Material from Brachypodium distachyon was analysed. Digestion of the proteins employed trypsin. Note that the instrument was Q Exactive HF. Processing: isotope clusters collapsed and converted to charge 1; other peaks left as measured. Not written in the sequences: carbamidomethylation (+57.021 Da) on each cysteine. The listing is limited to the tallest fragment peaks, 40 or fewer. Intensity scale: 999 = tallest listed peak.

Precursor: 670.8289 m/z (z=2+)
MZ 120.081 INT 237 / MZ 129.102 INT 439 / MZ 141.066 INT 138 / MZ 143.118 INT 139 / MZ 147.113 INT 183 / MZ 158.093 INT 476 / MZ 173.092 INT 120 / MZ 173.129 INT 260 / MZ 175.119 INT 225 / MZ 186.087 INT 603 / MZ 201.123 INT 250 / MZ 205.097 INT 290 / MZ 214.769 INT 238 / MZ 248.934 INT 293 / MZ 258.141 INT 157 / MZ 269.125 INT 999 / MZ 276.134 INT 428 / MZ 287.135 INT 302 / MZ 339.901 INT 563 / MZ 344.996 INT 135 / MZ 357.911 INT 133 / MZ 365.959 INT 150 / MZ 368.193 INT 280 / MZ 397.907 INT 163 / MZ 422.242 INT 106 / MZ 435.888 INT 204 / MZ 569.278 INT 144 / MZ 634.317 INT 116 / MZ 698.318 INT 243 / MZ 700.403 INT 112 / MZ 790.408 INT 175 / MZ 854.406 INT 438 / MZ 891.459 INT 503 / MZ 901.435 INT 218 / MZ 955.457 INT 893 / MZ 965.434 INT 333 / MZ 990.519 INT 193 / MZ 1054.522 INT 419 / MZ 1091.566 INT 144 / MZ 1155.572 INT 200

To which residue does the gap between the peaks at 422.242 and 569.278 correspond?
Observed difference: 147.036. Matching residue: methionine (M) with oxidation. Residue mass: 147.035.

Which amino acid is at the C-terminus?
Lysine, written K.

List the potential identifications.
- NATVTGVEM[Oxidation]FQK: almost certain

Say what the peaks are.
- 120.081: imm F
- 129.102: y1-H2O
- 147.113: y1
- 158.093: a2
- 173.092: int AT
- 173.129: int TV-CO
- 186.087: b2
- 201.123: int TV
- 269.125: b3-H2O
- 276.134: int FQ
- 287.135: b3
- 368.193: b4-H2O
- 422.242: y3
- 569.278: y4
- 634.317: y5-CH4SO
- 698.318: y5
- 790.408: y7-CH4SO
- 854.406: y7
- 891.459: y8-CH4SO
- 955.457: y8
- 990.519: y9-CH4SO
- 1054.522: y9
- 1091.566: y10-CH4SO
- 1155.572: y10

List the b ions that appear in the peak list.
b2 and b3.